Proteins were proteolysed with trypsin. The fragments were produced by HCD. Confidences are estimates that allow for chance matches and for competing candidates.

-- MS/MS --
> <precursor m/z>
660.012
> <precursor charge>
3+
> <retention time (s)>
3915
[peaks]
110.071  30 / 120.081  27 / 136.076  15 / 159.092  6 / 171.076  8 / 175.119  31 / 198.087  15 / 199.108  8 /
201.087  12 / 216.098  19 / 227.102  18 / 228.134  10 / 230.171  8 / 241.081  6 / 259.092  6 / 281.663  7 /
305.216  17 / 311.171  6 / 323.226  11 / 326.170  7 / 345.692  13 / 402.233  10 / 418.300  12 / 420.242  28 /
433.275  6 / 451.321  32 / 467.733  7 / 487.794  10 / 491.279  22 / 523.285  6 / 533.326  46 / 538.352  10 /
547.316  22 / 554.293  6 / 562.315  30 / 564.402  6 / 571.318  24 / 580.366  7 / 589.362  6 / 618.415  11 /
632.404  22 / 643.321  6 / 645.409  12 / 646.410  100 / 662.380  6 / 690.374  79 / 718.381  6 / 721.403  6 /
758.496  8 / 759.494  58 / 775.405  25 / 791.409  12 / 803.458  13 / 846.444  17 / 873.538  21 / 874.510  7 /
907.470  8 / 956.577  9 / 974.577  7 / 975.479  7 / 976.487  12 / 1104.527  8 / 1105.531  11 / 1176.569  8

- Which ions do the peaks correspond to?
  175.119 is y1+ +R | 571.318 is y5+ | 718.381 is y6+ +F | 775.405 is y7+ +G | 846.444 is y8+ +A | 975.479 is y9+ +E | 1104.527 is y10+ +E | 420.242 is b1+ +(tmtpro)-D | 491.279 is b2+ +A | 562.315 is b3+ +A | 690.374 is b4+ +Q | 803.458 is b5+ +L | 554.293 is y5-NH3+ | 662.380 is a4+ | 326.170 is int(PEV) | 120.081 is Imm-F | 305.216 is whole tag

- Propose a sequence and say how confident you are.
  1. (tmtpro)-DAAQLAEEAGFPEVAR, 99%

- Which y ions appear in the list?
  y1, y5, y6, y7, y8, y9 and y10.